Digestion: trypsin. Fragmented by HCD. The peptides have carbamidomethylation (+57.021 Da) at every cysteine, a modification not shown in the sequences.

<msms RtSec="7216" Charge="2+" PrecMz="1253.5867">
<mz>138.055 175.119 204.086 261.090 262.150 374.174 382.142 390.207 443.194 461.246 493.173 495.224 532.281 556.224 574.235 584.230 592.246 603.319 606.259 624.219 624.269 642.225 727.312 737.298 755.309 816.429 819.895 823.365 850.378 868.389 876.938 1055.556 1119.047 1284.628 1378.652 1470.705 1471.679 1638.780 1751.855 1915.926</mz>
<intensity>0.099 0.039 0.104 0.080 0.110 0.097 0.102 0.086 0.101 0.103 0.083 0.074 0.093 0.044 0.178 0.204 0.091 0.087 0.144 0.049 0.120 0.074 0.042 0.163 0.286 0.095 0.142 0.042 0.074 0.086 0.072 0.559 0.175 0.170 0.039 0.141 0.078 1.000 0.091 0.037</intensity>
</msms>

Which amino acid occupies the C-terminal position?
R (arginine).

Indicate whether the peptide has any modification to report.
No, none to report.

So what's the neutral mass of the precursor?
The calculation (m/z − 1.00728) × 2 returns 2505.159 Da.

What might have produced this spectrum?
EMISMYLPAGEGGDPAAAAAAAAQSR
How sure: 99%

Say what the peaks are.
ion	m/z
y1	175.119
y2	262.150
y3	390.207
y4	461.246
y5	532.281
y6	603.319
y9	816.429
y12	1055.556
y15	1284.628
y19	1638.780
y19^2	819.895
y20	1751.855
b2	261.090
b3	374.174
b5	592.246
b6	755.309
b7	868.389
b4-H2O	443.194
b5-H2O	574.235
b6-H2O	737.298
b7-H2O	850.378
a6	727.312
internal SMY	382.142
internal ISMY	495.224